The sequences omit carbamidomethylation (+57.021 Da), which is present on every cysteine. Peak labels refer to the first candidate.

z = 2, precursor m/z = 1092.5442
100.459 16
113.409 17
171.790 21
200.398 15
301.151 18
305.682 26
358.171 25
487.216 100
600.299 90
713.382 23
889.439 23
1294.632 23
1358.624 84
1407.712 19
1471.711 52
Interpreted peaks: 301.151: b3, 358.171: b4, 487.216: b5, 600.299: b6, 713.382: b7, 889.439: y9, 1294.632: y13-CH4SO, 1358.624: y13, 1407.712: y14-CH4SO, 1471.711: y14
Proposed peptides:
* (carb)-SGLGELILPENEPGSSIM(ox)PGK [0.35]

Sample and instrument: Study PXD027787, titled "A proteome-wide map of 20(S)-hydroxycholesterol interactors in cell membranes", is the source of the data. Organism(s): Mus musculus. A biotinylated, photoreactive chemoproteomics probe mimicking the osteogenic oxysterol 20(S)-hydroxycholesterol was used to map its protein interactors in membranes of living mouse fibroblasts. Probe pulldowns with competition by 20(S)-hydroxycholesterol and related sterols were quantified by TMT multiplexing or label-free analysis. Conditions of this sample: strain: NIH3T3; material: cell lysate; extract: biotinylated 20(S)-hydroxycholesterol probe pulldown. Enzymatic digestion was performed using trypsin. Fragmentation type: HCD.